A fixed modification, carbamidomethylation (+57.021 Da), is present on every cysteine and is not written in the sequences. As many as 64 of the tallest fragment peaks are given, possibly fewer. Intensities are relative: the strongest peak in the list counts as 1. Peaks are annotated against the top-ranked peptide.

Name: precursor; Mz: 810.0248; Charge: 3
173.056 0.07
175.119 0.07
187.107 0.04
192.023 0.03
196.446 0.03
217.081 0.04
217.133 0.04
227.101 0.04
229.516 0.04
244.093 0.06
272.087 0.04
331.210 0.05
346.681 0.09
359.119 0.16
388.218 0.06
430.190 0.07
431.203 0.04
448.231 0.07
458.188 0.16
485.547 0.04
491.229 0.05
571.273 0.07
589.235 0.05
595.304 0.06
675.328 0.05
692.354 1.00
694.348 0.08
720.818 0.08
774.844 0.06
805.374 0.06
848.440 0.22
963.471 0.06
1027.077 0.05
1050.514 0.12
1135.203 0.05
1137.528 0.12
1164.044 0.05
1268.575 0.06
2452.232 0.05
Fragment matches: 175.119 (y1), 448.231 (y3), 595.304 (y4), 692.354 (y5), 346.681 (y5++), 848.440 (y7), 963.471 (y8), 1137.528 (y10), 1268.575 (y11), 173.056 (b2), 244.093 (b3), 359.119 (b4), 458.188 (b5), 571.273 (b6), 431.203 (y3-NH3), 675.328 (y5-NH3), 430.190 (a5), 187.107 (int SV)
Top hit: DGADVIDCSVQMSSDGVPFCLR - near certain, 99%
Modified residues: only the fixed ones | Chemical formula: C99H158N28O37S3 | Calculated monoisotopic mass: 2427.0505 Da | Precursor mass error: +0.9 ppm | Cleavages seen: 13 of 21 | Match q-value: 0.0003 | Residues whose order the peaks leave open: D1-G2, D7-Q11, G16-V17, C20-L21

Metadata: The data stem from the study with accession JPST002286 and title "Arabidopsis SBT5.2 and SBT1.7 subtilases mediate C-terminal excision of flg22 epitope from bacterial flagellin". Apoplastic fluid or o-chlorophenol-extracted culture medium proteins (or gel pieces) reduced with TCEP, alkylated, Lys-C/trypsin digested, C18 desalted; flagellin digests extracted without trypsin. Nano-LC C18, Q Exactive DDA, HCD top10. Sample conditions: organism: Arabidopsis thaliana; strain: Columbia; material: native 2D gel piece of submerged culture medium; genotype: wild type; medium: B5 liquid medium with 1% sucrose; extract: in-gel Lys-C/trypsin digest; in-gel activity: highest active spot. The protease used was trypsin. Spectra were recorded on Q Exactive using HCD fragmentation.